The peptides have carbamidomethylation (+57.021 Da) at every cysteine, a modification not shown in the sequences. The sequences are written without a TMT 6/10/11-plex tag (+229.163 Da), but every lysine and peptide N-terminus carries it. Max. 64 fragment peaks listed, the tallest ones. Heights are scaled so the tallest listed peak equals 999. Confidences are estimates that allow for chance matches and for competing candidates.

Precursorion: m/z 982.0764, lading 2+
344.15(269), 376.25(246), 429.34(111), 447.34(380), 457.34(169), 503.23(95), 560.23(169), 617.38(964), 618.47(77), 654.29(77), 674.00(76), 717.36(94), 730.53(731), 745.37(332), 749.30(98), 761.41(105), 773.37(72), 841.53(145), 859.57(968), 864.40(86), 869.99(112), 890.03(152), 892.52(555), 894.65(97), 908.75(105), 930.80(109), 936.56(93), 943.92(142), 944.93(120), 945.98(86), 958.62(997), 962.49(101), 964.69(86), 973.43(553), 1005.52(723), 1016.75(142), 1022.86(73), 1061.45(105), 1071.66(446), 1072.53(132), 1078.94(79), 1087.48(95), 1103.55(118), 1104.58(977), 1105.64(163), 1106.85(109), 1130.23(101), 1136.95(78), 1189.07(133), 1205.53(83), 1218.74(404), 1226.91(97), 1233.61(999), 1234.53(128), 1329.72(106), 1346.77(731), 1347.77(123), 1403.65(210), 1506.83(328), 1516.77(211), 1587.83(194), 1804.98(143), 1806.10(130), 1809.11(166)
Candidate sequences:
- NICQFLVEIGLAK (prob. 0.99)
Mods: only the fixed ones | Calculated monoisotopic mass: 1962.1378 Da | Precursor error: +0.2 ppm | Share of listed intensity explained: 80% | Bond coverage: 12 of 12 | Source protein: Eukaryotic translation initiation factor 1 (EIF1, P41567) | Position in protein: 92-104 | Observed mass: 1962.138 Da
Ions assigned:
* 376.25 = y1 +K
* 447.34 = y2 +A
* 560.23 = y3 +L
* 617.38 = y4 +G
* 730.53 = y5 +I
* 859.57 = y6 +E
* 958.62 = y7 +V
* 1071.66 = y8 +L
* 1218.74 = y9 +F
* 1346.77 = y10 +Q
* 674.00 = y10++
* 1506.83 = y11 +C
* 344.15 = b1 +N
* 457.34 = b2 +I
* 745.37 = b4 +CQ
* 892.52 = b5 +F
* 1005.52 = b6 +L
* 1104.58 = b7 +V
* 1233.61 = b8 +E
* 1403.65 = b10 +IG
* 1516.77 = b11 +L
* 1587.83 = b12 +A
* 841.53 = y6-H2O
* 1087.48 = b7-NH3
* 1329.72 = b9-NH3
* 717.36 = a4
* 864.40 = a5
* 429.34 = a2 or y2-H2O
* 973.43 = prec-H2O++
* 618.47 = y4 iso1
* 1072.53 = y8 iso1
* 1105.64 = b7 iso1
* 1234.53 = b8 iso1
* 1347.77 = y10 iso1

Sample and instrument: Organism: Homo sapiens. Recorded for this sample: fraction: 17. Peptides were produced with trypsin as the protease. The mass spectrometer used was Orbitrap Fusion Lumos, with CID as the fragmentation method. The fragment scans are low resolution (about ±0.5 m/z).